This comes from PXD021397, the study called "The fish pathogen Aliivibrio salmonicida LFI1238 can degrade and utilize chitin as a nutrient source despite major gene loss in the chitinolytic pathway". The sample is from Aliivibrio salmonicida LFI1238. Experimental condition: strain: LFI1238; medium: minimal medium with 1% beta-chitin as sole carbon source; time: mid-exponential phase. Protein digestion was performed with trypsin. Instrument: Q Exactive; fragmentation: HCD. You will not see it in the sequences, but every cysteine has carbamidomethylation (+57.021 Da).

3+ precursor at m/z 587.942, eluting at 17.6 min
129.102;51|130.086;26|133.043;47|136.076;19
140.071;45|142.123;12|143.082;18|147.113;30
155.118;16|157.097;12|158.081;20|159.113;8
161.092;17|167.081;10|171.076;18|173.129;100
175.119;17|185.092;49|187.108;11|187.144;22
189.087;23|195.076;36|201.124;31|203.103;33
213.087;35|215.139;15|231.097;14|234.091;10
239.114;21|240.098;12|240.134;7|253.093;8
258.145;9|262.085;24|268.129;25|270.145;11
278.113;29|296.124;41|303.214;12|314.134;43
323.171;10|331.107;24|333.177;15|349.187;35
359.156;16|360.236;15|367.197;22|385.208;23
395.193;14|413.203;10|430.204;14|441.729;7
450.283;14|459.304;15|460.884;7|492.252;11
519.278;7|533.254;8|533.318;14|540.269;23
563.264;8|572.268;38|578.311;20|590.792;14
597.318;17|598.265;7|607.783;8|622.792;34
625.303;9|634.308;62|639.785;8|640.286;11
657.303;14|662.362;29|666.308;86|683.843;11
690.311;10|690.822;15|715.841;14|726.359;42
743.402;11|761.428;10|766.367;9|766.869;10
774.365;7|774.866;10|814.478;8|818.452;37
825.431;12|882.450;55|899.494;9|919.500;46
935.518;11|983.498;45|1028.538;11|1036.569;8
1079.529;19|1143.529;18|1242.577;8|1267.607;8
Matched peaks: y1 +K at 147.113, y2 +R at 303.214, y3 +F at 450.283, y4 +M[+15.9949] at 597.318, y5 +E at 726.359, y6 +V at 825.431, y7 +G at 882.450, y7²⁺ at 441.729, y8 +T at 983.498, y8²⁺ at 492.252, y9 +C at 1143.529, y9²⁺ at 572.268, y10²⁺ +T at 622.792, y11²⁺ +S at 666.308, y12²⁺ +V at 715.841, y13²⁺ +T at 766.367, b2 +ET at 231.097, y1-H2O at 129.102, y1-NH3 at 130.086, y4-CH4SO at 533.318, y5-CH4SO at 662.362, y6-CH4SO at 761.428, y7-CH4SO at 818.452, y8-CH4SO at 919.500, y9-CH4SO at 1079.529, y9-CH4SO²⁺ at 540.269, y9-H2O²⁺ at 563.264, y10-CH4SO²⁺ at 590.792, y11-CH4SO at 1267.607, y11-CH4SO²⁺ at 634.308, y11-H2O²⁺ at 657.303, y12-CH4SO²⁺ at 683.843, b2-H2O at 213.087, b3-H2O at 314.134, b4-H2O at 413.203, a2 at 203.103, internal-TGV-H2O at 240.134, internal-TGV at 258.145, immonium C(cam) at 133.043, y13²⁺ iso1 at 766.869
Peptide matches: {"ETTVSTCTGVEM[+15.9949]FRK": 0.99}
Chemical formula: C72H120N20O27S2; Matched intensity: 49%; Backbone bonds with an ion: 13 of 14; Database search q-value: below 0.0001